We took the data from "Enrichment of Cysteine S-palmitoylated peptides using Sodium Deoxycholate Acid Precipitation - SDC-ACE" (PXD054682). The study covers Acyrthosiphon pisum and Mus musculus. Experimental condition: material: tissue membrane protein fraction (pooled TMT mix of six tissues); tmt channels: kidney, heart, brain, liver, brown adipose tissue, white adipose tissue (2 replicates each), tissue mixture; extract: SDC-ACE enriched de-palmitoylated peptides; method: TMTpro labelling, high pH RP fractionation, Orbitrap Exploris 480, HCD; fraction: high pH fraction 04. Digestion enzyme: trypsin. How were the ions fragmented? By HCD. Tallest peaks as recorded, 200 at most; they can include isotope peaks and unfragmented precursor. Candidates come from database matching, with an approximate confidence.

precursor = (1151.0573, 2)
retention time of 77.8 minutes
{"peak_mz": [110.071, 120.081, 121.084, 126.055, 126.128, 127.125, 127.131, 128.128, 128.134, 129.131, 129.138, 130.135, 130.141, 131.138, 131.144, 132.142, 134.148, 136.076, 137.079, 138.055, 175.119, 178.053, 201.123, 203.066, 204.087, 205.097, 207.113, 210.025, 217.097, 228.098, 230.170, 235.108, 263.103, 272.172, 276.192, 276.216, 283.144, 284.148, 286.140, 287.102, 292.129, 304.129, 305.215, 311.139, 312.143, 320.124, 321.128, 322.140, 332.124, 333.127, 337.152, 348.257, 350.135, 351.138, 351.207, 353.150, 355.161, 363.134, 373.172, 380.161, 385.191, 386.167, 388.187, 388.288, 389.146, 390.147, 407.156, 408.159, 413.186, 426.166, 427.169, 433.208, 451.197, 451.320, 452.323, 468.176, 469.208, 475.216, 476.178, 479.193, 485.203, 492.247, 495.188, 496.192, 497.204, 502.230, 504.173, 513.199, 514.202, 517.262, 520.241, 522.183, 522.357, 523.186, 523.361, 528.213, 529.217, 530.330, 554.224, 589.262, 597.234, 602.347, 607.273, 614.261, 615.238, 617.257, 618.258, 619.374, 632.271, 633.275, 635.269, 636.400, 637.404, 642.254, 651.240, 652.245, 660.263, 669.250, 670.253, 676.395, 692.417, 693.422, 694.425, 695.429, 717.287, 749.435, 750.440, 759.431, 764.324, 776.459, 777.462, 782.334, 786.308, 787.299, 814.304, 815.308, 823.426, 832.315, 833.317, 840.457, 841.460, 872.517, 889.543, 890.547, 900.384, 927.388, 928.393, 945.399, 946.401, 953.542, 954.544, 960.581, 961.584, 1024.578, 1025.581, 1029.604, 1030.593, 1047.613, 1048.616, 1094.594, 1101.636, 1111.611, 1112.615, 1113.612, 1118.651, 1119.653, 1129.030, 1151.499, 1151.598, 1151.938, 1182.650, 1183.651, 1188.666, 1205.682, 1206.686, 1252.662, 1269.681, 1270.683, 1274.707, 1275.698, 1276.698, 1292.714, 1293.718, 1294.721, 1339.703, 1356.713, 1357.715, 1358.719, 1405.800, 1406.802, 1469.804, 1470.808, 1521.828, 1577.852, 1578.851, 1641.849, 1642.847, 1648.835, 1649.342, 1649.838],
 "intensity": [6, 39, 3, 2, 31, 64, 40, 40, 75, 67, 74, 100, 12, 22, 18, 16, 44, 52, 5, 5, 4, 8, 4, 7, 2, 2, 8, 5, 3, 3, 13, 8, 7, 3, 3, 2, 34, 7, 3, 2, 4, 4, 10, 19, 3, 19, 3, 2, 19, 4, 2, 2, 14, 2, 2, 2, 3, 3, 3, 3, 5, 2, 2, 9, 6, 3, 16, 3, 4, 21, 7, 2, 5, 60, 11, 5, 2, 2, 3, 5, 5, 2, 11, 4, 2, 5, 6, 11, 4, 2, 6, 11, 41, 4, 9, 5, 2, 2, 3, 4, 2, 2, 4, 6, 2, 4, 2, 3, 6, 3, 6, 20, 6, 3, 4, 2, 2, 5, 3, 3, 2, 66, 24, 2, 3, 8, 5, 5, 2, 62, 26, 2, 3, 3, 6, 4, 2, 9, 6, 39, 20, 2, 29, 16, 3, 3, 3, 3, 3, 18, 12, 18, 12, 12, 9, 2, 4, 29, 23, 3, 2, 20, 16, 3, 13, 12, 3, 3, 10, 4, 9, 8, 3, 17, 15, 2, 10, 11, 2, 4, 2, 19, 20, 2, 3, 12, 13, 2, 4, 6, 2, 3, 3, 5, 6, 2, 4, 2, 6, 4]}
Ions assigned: 130.14 reporter, 128.13 reporter, 129.14 reporter, 129.13 reporter, 693.42 y4, 127.13 reporter, 776.46 y5-CH4SO, 451.32 y1, 136.08 imm(Y), 134.15 reporter, 522.36 y2, 128.13 reporter, 127.13 reporter, 120.08 imm(F), 840.46 y5, 283.14 a2, 126.13 reporter, 889.54 y6-CH4SO, 1047.61 y8-CH4SO, 777.46 y5-CH4SO 13C, 694.43 y4 13C, 1048.62 y8-CH4SO 13C, 131.14 reporter, 426.17 b3, 636.40 y3, 1293.72 y11-CH4SO 13C, 1111.61 y8, 841.46 y5 13C, 1292.71 y11-CH4SO, 311.14 b2, 332.12 int. FDS-H2O, 320.12 int. FGD, 960.58 y7-CH4SO, 131.14 reporter, 953.54 y6, 1205.68 y10-CH4SO, 132.14 reporter, 890.55 y6-CH4SO 13C, 1112.62 y8 13C, 407.16 int. DSFG, 1206.69 y10-CH4SO 13C, 350.14 int. FDS, 1357.72 y11 13C, 1118.65 y9-CH4SO, 954.54 y6 13C, 1356.71 y11, 130.14 reporter, 1024.58 y7, 1119.65 y9-CH4SO 13C, 961.58 y7-CH4SO 13C, 495.19 b4-H2O, 1270.68 y10 13C, 513.20 b4, 452.32 y1 13C, 1269.68 y10, 305.22 tag ion, 1182.65 y9, 1025.58 y7 13C, 523.36 y2 13C, 832.32 b7, 1183.65 y9 13C, 235.11 int. SF, 207.11 int. SF-CO, 263.10 int. FD, 284.15 a2 13C, 203.07 int. DS, 427.17 b3 13C, 1406.80 y12-CH4SO 13C, 833.32 b7 13C, 637.40 y3 13C, 1578.85 y14-CH4SO 13C, 814.30 b7-H2O, 632.27 a5, 485.20 a4, 1577.85 y14-CH4SO, 137.08 imm(Y) 13C, 333.13 int. FDS-H2O 13C, 1405.80 y12-CH4SO, 292.13 int. SFG, 1642.85 y14 13C, 815.31 b7-H2O 13C, 496.19 b4-H2O 13C, 514.20 b4 13C, 201.12 int. LS, 408.16 int. DSFG 13C, 619.37 y3-NH3, 312.14 b2 13C, 633.28 a5 13C, 286.14 int. GDL, 1470.81 y12 13C, 321.13 int. FGD 13C, 642.25 b5-H2O, 1113.61 y8 13C2, 121.08 imm(F) 13C, 945.40 b8, 217.10 int. SF-H2O, 1094.59 y8-NH3, 946.40 b8 13C, 927.39 b8-H2O, 373.17 int. GDLS, 676.40 y4-NH3, 928.39 b8-H2O 13C, 717.29 b6, 390.15 int. M[Oxidation]GNA, 660.26 b5, 1469.80 y12, 1641.85 y14, 1294.72 y11-CH4SO 13C2, 433.21 int. FGDL, 205.10 int. FG, 1358.72 y11 13C2, 823.43 y5-NH3, 351.14 int. FDS 13C, 1252.66 y10-NH3, 695.43 y4 13C2, 497.20 int. FDSF
Best match: YFDSFGDLSSASAIM[Oxidation]GNAK[TMTpro]
Estimated confidence: high, 99%
Close rivals: none found
Modified residues: oxidation on M15 and a TMTpro tag on K19 | Elemental formula: C95[13C]7H154N22[15N]2O34S | Precursor mass error: +2.0 ppm | Intensity explained: 85% | Backbone bonds with an ion: 17 of 18 | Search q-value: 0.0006 | Residues whose order the peaks leave open: Y1-F2